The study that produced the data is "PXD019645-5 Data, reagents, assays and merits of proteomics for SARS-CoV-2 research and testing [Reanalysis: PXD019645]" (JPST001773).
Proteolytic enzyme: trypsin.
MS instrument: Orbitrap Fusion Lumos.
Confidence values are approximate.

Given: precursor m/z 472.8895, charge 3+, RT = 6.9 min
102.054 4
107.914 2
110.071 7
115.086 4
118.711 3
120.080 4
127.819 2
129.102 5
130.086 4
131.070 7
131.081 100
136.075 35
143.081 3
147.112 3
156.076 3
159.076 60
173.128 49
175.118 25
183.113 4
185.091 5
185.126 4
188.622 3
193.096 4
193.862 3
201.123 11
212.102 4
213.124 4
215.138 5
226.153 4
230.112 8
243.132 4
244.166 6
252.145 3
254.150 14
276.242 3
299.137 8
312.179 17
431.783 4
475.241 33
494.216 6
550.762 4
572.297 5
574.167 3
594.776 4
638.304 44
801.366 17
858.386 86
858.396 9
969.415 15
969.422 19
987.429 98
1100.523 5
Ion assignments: 175.118: y1 +R, 312.179: y2 +H, 475.241: y3 +Y, 638.304: y4 +Y, 801.366: y5 +Y, 858.386: y6 +G, 987.429: y7 +E, 494.216: y7²⁺, 1100.523: y8 +I, 550.762: y8²⁺, 159.076: b2 +SA, 230.112: b3 +A, 969.422: y7-H2O, 212.102: b3-H2O, 299.137: b4-H2O, 131.081: a2, 115.086: int. AA-CO, 143.081: int. AA, 173.128: int. SI-CO, 183.113: int. SI-H2O, 201.123: int. SI, 215.138: int. IE-CO, 243.132: int. IE, 102.054: imm. E, 110.071: imm. H, 136.075: imm. Y
Candidate: SAASIEGYYYHR
Chance of being right: 99%
Runners-up: none found
Modifications: none
Molecular formula: C64H89N17O20
Precursor error: -0.2 ppm
Matched intensity: 84%
Backbone bonds with an ion: 10 of 11
Stretches of unproven order: S1-A2